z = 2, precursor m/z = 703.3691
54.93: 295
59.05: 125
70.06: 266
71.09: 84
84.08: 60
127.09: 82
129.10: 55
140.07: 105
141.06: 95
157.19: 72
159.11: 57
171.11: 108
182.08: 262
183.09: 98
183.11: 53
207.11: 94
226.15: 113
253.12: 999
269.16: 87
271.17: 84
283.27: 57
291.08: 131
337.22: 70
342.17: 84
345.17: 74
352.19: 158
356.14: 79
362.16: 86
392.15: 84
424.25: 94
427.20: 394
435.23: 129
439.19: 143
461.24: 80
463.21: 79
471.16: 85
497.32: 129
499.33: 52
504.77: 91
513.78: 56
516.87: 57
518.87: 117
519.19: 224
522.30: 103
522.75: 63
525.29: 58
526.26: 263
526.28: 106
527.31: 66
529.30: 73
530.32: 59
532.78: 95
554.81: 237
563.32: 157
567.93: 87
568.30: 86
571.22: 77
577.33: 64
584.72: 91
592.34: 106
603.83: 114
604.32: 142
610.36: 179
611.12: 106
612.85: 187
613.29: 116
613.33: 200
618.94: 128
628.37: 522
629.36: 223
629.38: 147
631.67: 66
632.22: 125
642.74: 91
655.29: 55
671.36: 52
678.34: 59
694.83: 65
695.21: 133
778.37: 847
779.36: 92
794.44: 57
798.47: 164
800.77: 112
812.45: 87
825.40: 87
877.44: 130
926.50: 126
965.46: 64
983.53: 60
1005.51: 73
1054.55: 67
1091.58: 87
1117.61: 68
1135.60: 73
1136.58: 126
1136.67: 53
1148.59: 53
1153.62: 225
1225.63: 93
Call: EKLASVPSGGGAVAY
Chance of being right: 0.99
Formula: C62H100N16O21
Calculated mass: 1404.7249 Da
Precursor error: -0.9 ppm
Matched intensity: 35%
Source protein: 60S acidic ribosomal protein P2B (L484_009000, W9QTA2)
Measured neutral mass: 1404.724 Da
Residues whose order the peaks leave open: E1-K2, L3-S5, P7-S8, G10-A12
Explained peaks: 70.06 is immonium P; 182.08 is y1; 253.12 is y2; 352.19 is y3; 424.25 is b4-H2O; 435.23 is b9^2+; 529.30 is b5; 568.30 is b13-H2O^2+; 604.32 is b14-NH3^2+; 610.36 is b6-H2O; 628.37 is b6; 778.37 is y9; 794.44 is b8-H2O; 812.45 is b8; 877.44 is y10; 1054.55 is b12; 1135.60 is b13-H2O; 1136.58 is b13-NH3; 1148.59 is y13; 1153.62 is b13

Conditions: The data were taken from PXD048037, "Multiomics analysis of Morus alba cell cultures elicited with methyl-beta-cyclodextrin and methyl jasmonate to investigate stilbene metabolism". The sample was sourced from Morus alba. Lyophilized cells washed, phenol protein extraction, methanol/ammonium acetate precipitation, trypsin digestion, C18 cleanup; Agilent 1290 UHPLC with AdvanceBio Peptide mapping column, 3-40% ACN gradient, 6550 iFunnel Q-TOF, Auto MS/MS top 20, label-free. Sample details: material: suspension culture cells; extract: total protein, phenol extraction, tryptic digest. The proteins were cleaved with trypsin. Spectra from 6550 iFunnel Q-TOF LC/MS, fragmentation method CID.